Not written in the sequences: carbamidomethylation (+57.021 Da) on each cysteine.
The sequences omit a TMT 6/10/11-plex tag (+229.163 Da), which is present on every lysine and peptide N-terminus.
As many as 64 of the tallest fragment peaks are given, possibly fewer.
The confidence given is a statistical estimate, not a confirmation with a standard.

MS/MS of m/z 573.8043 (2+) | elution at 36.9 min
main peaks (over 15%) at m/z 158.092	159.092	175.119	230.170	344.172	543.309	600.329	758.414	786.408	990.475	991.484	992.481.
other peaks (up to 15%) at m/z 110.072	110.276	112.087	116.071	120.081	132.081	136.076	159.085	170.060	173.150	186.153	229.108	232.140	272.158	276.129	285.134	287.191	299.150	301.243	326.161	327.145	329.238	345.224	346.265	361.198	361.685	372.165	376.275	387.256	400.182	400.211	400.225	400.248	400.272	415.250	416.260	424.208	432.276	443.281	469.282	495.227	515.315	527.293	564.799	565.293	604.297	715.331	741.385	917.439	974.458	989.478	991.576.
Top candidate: GQQGWWR
Posterior probability: 0.99
Other candidates: none
Modifications: only the fixed ones
Chemical formula: C50[13C]4H76N15[15N]O12
Theoretical neutral mass: 1145.5933 Da
Explained intensity: 52%
Measured neutral mass: 1145.594 Da
Assigned peaks: 112.087 [imm R-NH3] | 158.092 [y1-NH3] | 159.092 [imm W] | 175.119 [y1] | 230.170 [whole tag] | 287.191 [b1] | 344.172 [y2-NH3] | 361.198 [y2] | 372.165 [internal-QGW] | 387.256 [a2] | 415.250 [b2] | 515.315 [a3] | 543.309 [b3] | 564.799 [parent-H2O++] | 565.293 [parent-NH3++] | 600.329 [b4] | 604.297 [y4] | 715.331 [y5-NH3] | 758.414 [a5] | 786.408 [b5]

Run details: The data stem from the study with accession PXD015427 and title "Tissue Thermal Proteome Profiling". The sample was prepared from Rattus norvegicus. Peptides were produced with trypsin as the protease. MS instrument: Q Exactive | fragmentation: HCD.